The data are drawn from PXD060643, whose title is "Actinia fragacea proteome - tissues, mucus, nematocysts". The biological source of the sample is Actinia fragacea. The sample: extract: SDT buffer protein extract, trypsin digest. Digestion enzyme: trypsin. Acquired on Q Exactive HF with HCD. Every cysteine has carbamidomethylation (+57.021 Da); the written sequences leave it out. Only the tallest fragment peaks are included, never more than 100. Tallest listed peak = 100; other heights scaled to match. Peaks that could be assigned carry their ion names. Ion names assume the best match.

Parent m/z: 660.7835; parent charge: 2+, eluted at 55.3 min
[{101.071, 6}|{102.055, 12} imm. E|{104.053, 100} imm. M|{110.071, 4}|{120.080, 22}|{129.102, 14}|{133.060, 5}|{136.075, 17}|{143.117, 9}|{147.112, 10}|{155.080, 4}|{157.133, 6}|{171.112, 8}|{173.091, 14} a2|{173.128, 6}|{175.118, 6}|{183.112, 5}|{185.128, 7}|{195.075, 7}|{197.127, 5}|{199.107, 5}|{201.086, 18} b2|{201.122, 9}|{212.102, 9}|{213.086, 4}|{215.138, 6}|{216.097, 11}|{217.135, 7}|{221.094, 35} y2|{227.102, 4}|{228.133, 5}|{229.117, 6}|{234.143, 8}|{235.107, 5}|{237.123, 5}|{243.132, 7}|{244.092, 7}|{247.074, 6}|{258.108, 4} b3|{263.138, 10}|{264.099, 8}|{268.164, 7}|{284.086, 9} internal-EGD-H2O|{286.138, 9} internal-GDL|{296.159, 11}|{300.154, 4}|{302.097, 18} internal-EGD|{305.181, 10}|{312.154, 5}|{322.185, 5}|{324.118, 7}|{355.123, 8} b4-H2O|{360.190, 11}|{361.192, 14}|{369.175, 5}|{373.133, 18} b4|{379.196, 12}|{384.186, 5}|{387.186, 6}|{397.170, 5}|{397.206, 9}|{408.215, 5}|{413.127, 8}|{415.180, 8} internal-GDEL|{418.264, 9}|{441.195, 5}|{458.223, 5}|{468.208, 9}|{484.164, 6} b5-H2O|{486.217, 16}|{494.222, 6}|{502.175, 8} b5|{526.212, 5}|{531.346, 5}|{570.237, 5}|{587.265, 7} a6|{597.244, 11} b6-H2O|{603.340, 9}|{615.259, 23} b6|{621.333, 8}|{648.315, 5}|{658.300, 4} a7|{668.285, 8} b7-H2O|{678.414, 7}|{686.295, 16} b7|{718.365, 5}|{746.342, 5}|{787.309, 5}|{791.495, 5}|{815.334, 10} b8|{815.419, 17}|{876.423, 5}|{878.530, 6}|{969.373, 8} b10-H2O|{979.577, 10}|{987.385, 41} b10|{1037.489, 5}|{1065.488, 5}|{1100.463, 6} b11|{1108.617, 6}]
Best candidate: AEGDELAEGDLMA
Match confidence: 99%
Modifications: none | Error: -2.0 ppm | Intensity explained: 42% | Protein: Acetyltransferase component of pyruvate dehydrogenase complex (LOC116297632, A0A6P8I1U6) | Residues: 92-104 | Peptide ends: one end was not made by the enzyme | Residues whose order the peaks leave open: A1-E2, G9-D10, M12-A13